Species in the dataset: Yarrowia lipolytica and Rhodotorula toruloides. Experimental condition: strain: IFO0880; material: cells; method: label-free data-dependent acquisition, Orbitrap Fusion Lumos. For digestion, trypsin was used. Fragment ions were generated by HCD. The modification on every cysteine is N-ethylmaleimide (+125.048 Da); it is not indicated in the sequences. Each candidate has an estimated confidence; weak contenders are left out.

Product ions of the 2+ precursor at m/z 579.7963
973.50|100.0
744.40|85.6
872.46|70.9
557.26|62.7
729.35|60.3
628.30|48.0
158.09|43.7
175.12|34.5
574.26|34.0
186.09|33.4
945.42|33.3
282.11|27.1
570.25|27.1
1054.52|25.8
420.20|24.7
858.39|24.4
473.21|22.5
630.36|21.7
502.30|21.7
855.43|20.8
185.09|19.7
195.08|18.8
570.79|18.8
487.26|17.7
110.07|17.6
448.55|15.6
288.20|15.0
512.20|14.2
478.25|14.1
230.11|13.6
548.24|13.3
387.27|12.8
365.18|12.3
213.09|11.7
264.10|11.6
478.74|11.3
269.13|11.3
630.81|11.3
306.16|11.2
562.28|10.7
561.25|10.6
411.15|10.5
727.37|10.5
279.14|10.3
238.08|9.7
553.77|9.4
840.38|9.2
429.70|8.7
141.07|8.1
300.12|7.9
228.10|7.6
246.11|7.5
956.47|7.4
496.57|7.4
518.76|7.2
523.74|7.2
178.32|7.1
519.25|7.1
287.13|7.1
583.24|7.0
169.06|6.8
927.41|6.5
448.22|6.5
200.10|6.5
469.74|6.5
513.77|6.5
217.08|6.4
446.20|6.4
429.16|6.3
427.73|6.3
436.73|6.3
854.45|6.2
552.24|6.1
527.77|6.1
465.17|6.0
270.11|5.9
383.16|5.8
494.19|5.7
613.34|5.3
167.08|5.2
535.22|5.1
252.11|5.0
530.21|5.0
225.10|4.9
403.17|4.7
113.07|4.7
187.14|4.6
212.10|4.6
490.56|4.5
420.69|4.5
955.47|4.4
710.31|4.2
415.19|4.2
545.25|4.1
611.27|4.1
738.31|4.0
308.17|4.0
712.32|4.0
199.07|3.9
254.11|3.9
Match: NATQNQDVIR (0.99)
Formula: C46H79N17O18; Theoretical neutral mass: 1157.5789 Da; Precursor error: -0.7 ppm; Intensity explained: 42%; Cleavages seen: 8 of 9; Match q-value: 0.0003; Order taken from the database: N1-A2
Peak labels:
175.12 y1
288.20 y2
387.27 y3
502.30 y4
630.36 y5
744.40 y6
872.46 y7
436.73 y7^2+
973.50 y8
487.26 y8^2+
186.09 b2
287.13 b3
415.19 b4
727.37 y6-NH3
854.45 y7-H2O
855.43 y7-NH3
427.73 y7-H2O^2+
956.47 y8-NH3
478.25 y8-H2O^2+
478.74 y8-NH3^2+
513.77 y9-H2O^2+
169.06 b2-NH3
269.13 b3-H2O
270.11 b3-NH3
158.09 a2
570.79 parent-H2O^2+
212.10 TQ-H2O internal
230.11 TQ internal